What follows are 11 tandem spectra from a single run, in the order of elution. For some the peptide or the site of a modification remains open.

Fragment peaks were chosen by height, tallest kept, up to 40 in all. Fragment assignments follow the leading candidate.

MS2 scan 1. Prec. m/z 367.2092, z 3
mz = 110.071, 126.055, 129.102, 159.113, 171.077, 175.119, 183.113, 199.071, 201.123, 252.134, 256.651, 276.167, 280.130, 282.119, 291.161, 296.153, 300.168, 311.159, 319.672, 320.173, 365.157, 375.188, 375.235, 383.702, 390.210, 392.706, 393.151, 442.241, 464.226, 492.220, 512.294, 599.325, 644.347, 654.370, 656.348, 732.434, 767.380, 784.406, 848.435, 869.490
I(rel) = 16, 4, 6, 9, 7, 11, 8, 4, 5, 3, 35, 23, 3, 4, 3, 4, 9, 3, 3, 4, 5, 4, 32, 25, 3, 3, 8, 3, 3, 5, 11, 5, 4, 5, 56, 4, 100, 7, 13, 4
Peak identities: no assignments
Candidate sequences: none found
Precursor neutral mass: 1098.606 Da

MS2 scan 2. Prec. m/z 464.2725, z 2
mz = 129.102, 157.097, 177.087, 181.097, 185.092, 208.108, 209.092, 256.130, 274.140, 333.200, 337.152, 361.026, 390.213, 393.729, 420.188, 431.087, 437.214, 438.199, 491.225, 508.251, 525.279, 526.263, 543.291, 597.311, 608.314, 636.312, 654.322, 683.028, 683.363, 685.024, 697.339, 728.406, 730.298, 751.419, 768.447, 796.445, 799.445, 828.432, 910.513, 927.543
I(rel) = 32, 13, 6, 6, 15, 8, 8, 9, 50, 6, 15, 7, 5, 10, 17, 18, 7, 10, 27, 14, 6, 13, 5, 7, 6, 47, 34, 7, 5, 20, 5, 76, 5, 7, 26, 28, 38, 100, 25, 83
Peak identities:
728.406 → y7
799.445 → y8
796.445 → b8
390.213 → b8-NH3 2+
768.447 → a8
927.543 → parent
Candidate sequences: {"KAPRANSAL": "85%"}
Share of listed intensity explained: 31%
Bond coverage: 3 of 8
Precursor neutral mass: 926.530 Da

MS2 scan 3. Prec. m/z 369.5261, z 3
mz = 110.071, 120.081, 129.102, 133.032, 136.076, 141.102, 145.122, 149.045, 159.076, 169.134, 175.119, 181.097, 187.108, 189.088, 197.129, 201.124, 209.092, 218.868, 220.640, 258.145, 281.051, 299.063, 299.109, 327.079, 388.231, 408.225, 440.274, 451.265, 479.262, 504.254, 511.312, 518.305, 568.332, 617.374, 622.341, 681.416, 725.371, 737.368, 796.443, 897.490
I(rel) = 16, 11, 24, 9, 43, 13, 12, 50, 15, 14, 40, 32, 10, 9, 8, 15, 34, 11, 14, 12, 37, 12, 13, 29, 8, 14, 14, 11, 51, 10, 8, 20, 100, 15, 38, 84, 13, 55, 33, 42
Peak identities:
479.262 → b8 2+
725.371 → b6-H2O
Candidate sequences: {"QRDSKQITM": "55%"}
Precursor neutral mass: 1105.556 Da

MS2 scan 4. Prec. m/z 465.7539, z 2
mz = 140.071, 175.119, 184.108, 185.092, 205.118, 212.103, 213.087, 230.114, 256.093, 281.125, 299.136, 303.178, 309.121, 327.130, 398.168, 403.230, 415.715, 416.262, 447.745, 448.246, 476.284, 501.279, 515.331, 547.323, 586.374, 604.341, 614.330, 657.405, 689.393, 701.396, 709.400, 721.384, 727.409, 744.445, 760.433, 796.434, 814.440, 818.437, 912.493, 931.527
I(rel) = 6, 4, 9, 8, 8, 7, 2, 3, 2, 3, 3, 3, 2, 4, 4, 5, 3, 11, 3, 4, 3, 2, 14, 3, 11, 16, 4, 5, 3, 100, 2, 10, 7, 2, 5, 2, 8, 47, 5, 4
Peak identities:
175.119 → y1
303.178 → y2
416.262 → y3
515.331 → y4
586.374 → y5
657.405 → y6
727.409 → y7-NH3
256.093 → b3-H2O
327.130 → b4-H2O
398.168 → b5-H2O
Candidate sequences: {"EGSAAVLQR": "99%"}
Share of listed intensity explained: 18%
Bond coverage: 6 of 8
Precursor neutral mass: 929.493 Da

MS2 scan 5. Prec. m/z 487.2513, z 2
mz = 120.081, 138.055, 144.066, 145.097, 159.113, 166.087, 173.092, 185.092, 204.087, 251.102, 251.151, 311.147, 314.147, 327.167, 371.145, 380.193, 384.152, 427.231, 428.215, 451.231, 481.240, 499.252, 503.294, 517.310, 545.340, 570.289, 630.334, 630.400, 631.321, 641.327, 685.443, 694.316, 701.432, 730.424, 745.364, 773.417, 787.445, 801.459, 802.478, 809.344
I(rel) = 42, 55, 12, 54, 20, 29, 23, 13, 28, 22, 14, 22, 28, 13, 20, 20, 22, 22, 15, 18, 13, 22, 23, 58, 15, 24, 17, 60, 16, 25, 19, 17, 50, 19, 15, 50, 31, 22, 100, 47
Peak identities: no assignments
Candidate sequences: none found
Precursor neutral mass: 972.488 Da

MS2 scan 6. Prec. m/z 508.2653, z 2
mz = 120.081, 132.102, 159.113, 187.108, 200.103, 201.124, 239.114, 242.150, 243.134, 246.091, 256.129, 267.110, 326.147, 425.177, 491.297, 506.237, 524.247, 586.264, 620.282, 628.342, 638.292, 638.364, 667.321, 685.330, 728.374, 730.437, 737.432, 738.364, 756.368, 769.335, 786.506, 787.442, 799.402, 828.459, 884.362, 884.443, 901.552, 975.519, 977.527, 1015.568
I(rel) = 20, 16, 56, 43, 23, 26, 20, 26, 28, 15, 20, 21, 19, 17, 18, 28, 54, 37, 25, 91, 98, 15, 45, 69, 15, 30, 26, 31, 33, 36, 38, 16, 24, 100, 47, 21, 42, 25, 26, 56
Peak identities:
132.102 → y1
239.114 → b2
326.147 → b3
586.264 → b5
685.330 → b6
756.368 → b7
242.150 → y2-H2O
243.134 → y2-NH3
667.321 → b6-H2O
738.364 → b7-H2O
728.374 → a7
Candidate sequences: {"THSPYVAQI": "98%"}
Share of listed intensity explained: 24%
Bond coverage: 6 of 8
Precursor neutral mass: 1014.516 Da

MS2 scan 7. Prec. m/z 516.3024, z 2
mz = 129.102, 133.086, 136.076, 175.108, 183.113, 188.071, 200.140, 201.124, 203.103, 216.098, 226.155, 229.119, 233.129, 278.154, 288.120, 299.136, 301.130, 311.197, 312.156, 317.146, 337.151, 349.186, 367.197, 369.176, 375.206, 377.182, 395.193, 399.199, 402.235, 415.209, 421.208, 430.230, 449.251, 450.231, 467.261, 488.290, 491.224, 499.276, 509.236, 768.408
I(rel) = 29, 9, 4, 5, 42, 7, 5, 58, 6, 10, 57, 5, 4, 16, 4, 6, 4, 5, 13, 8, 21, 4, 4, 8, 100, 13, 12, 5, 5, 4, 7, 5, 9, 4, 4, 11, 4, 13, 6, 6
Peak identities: no assignments
Candidate sequences: unassigned
Precursor neutral mass: 1030.590 Da

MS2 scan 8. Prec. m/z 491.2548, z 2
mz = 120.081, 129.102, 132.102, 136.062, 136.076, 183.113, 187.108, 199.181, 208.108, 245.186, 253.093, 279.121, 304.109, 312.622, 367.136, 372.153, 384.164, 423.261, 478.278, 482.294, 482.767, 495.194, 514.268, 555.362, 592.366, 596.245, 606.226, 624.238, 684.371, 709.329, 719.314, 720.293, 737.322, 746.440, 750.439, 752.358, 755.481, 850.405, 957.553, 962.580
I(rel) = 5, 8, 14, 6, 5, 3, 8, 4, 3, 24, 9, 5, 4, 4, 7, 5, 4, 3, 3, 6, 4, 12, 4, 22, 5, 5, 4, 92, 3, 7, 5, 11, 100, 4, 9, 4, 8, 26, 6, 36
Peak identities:
132.102 → y1
245.186 → y2
253.093 → b2
367.136 → b3
495.194 → b4
624.238 → b5
312.622 → b5 2+
737.322 → b6
850.405 → b7
606.226 → b5-H2O
304.109 → b5-NH3 2+
719.314 → b6-H2O
720.293 → b6-NH3
596.245 → a5
709.329 → a6
372.153 → internal NQE
Candidate sequences: {"DHNQEILL": "95%"}
Share of listed intensity explained: 66%
Bond coverage: 6 of 7
Precursor neutral mass: 980.495 Da

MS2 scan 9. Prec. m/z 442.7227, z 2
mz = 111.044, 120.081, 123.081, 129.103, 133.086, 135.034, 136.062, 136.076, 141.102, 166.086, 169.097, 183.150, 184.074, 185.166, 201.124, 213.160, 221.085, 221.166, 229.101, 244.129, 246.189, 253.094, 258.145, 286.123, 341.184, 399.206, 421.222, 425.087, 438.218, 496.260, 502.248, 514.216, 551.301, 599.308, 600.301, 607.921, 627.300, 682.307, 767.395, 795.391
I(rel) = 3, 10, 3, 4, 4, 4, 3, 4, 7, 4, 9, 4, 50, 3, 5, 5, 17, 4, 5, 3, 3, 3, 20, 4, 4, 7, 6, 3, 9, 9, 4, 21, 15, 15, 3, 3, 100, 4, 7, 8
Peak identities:
258.145 → y3
399.206 → b4
496.260 → b5
627.300 → b6
795.391 → b8
183.150 → a2
599.308 → a6
767.395 → a8
286.123 → internal PMG
514.216 → internal PMGPM
Candidate sequences: {"IPMGPMPAA": "70%"}
Precursor neutral mass: 883.431 Da

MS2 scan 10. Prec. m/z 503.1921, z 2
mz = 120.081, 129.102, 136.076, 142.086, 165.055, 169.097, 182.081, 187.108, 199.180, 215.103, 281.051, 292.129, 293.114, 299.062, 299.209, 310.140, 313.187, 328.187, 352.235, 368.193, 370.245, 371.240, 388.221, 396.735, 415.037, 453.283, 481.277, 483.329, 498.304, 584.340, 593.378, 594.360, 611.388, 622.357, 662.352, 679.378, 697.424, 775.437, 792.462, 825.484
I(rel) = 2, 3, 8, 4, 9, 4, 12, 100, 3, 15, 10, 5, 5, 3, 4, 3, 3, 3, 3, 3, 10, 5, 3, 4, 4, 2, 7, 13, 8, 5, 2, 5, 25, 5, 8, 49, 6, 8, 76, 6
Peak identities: no assignments
Candidate sequences: unidentified
Precursor neutral mass: 1004.370 Da
Seems to contain ions of: DVIGKALQY/2 at m/z 503.78, with y1 182.081, b2 215.103, y2 310.140, b3 328.187, b6 584.340, y5 622.357, y6 679.378, b7 697.424, y7 792.462, b8 825.484

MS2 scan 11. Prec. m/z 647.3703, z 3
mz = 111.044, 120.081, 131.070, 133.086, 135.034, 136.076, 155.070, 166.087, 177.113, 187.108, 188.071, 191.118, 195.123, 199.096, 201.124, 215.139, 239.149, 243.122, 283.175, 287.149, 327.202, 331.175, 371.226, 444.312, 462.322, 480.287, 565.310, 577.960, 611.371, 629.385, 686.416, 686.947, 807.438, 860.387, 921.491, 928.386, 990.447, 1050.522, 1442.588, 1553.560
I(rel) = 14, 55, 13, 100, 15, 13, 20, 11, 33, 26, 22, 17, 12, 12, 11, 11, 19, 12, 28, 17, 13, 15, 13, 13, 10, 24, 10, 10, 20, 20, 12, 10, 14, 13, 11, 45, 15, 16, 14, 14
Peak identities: no assignments
Candidate sequences: unknown
Precursor neutral mass: 1939.089 Da

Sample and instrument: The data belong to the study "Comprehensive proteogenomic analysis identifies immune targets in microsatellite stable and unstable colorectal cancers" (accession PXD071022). The biological material was derived from Homo sapiens. Recorded for this sample: material: primary tumor tissue (colon); clinical group: colorectal adenocarcinoma; extract: HLA class I peptides (W6/32 immunoprecipitation). No protease step here; the peptides were measured undigested. Analysis was carried out on Orbitrap Ascend.